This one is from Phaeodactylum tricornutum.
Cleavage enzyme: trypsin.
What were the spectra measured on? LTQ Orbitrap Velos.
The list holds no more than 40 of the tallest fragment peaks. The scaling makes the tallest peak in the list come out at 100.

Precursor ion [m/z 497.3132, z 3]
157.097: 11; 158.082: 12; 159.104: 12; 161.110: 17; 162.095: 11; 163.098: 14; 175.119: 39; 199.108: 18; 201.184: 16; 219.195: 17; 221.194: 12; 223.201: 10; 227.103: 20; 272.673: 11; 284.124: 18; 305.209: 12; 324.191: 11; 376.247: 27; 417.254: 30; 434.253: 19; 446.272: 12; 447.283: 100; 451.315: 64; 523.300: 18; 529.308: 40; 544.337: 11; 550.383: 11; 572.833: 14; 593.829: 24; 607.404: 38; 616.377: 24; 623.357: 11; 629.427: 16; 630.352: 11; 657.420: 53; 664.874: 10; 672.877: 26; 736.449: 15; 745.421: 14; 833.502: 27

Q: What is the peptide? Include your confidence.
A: [iTRAQ8plex]-AAPLPEGVK[iTRAQ8plex]
Chance of being right: 99%
Other candidates: none

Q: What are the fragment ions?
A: internal GV = 157.10, internal PE-CO = 199.11, internal PE = 227.10, internal PEG = 284.12, cleaved tag = 305.21, b_1 = 376.25, y_5++ = 417.25, b_2 = 447.28, y_1 = 451.32, b_3 = 544.34, y_2 = 550.38, y_3 = 607.40, a_4 = 629.43, b_4 = 657.42, y_4 = 736.45, y_5 = 833.50

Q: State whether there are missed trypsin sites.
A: None.

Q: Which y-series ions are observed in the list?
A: y1, y2, y3, y4 and y5.